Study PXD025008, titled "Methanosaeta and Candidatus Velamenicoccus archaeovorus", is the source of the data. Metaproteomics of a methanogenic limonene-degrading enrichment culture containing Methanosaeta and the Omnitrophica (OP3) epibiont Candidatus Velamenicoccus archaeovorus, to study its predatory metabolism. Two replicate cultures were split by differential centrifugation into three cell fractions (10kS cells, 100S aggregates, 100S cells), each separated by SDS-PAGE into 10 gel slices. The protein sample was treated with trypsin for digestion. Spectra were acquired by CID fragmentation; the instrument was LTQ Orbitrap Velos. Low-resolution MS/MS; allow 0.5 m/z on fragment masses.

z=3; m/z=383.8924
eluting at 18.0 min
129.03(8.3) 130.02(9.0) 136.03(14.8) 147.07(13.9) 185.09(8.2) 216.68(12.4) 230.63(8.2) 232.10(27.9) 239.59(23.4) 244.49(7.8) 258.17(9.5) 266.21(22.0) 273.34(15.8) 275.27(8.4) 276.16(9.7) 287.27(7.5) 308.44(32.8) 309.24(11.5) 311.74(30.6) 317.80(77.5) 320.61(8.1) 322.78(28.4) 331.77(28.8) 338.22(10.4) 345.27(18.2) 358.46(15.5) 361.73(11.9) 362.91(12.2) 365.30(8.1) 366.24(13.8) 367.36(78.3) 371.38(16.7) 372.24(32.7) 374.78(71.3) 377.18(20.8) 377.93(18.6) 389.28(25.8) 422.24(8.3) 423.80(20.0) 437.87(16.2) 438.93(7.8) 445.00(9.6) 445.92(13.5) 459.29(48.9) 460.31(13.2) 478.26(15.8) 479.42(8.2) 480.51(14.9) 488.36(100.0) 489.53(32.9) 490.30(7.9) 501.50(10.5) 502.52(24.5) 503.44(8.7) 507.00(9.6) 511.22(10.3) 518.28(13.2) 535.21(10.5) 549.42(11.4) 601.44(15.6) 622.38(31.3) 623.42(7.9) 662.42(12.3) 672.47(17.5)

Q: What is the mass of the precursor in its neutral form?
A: 1148.655 Da, found by subtracting 1.00728 from the m/z and multiplying the difference by 3.

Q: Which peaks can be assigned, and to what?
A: 147.07 is y1 +K, 276.16 is y2 +E, 389.28 is y3 +L, 488.36 is y4 +V, 601.44 is y5 +L, 672.47 is y6 +A, 507.00 is y9++ +KPD, 266.21 is b2 +HK, 478.26 is b4 +PD, 275.27 is b5++ +A, 662.42 is b6 +L, 331.77 is b6++, 437.87 is b8++ +VL, 502.52 is b9++ +E, 258.17 is y2-H2O, 345.27 is b3-H2O, 372.24 is b7-H2O++ or y3-NH3, 489.53 is y4 iso1

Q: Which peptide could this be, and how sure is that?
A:
1. HKPDALVLEK (0.99)